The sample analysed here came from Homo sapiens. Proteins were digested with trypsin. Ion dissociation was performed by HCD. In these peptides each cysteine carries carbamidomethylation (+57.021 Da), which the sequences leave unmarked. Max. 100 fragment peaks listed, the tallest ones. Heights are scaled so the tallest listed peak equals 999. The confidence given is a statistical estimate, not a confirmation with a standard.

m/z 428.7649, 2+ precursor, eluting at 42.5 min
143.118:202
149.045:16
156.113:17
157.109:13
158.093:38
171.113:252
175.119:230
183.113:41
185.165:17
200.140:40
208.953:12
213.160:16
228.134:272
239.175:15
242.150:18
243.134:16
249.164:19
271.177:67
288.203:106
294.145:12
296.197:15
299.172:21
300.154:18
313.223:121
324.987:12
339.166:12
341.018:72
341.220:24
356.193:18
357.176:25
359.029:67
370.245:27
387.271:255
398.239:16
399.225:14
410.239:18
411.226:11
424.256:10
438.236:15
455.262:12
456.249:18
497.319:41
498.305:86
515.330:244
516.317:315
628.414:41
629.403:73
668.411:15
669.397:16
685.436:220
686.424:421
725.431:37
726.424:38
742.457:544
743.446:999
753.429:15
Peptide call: LGGLQ[+0.9840]VLR [98%]
Formula: C38H69N11O11
Precursor mass error: -3.0 ppm
Bonds covered: 7 of 7
Source protein: Nucleotide exchange factor SIL1 (SIL1, Q9H173)
Protein positions: 310-317
Observed mass: 855.515 Da
Residues the ladder does not order: none
Explained peaks: y1 = 175.119, y2 = 288.203, y3 = 387.271, y4 = 516.317, y5 = 629.403, y6 = 686.424, y7 = 743.446, b2 = 171.113, b3 = 228.134, b4 = 341.220, y1-H2O = 157.109, y1-NH3 = 158.093, y2-NH3 = 271.177, y3-NH3 = 370.245, y4-H2O = 498.305, y6-NH3 = 669.397, y7-NH3 = 726.424, a2 = 143.118, a3 = 200.140, a4 = 313.223, internal VL-CO = 185.165, internal VL = 213.160, internal LQ[+0.9840] = 243.134, internal GLQ[+0.9840] = 300.154, internal GGLQ[+0.9840] = 357.176, internal GLQ[+0.9840]V = 399.225